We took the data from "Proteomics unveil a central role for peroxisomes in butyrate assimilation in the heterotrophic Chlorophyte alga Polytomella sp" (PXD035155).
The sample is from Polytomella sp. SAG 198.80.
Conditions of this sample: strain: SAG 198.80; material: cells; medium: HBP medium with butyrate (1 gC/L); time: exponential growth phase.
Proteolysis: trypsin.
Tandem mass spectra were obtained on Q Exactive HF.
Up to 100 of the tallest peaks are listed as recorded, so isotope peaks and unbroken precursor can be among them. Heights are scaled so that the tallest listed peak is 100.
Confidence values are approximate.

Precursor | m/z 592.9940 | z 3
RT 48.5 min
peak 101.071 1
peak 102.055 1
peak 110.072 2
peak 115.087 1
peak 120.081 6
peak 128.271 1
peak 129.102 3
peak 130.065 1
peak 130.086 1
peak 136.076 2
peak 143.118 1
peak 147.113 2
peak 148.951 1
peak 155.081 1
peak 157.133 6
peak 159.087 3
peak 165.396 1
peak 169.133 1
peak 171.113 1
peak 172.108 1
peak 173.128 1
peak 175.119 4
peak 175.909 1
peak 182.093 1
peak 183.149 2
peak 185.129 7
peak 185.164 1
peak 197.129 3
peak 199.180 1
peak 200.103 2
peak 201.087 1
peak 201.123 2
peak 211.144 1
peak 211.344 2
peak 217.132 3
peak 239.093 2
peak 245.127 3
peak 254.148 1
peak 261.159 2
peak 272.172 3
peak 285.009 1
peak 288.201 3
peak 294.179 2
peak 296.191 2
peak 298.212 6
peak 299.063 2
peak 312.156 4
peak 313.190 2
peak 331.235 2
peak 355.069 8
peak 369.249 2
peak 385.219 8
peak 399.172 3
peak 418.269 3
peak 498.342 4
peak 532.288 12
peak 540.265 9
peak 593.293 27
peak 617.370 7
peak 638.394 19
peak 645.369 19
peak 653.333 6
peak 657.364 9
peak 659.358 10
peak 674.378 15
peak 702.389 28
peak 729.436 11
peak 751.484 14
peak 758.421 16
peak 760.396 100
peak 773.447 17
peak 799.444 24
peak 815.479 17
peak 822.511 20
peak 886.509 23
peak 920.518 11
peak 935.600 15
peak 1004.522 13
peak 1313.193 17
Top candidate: RLDFLDPFVQQSLAK
Estimated probability: 0.99
Modified residues: none
Matched intensity: 38%
Bonds covered: 10 of 14
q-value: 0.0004
Residues whose order the peaks leave open: R1-D3, L13-A14
Ions assigned: 147.113 = y1, 331.235 = y3, 418.269 = y4, 674.378 = y6, 773.447 = y7, 920.518 = y8, 385.219 = b3, 532.288 = b4, 645.369 = b5, 760.396 = b6, 1004.522 = b8, 129.102 = y1-H2O, 130.086 = y1-NH3, 201.123 = y2-NH3, 657.364 = y6-NH3, 101.071 = imm Q, 120.081 = imm F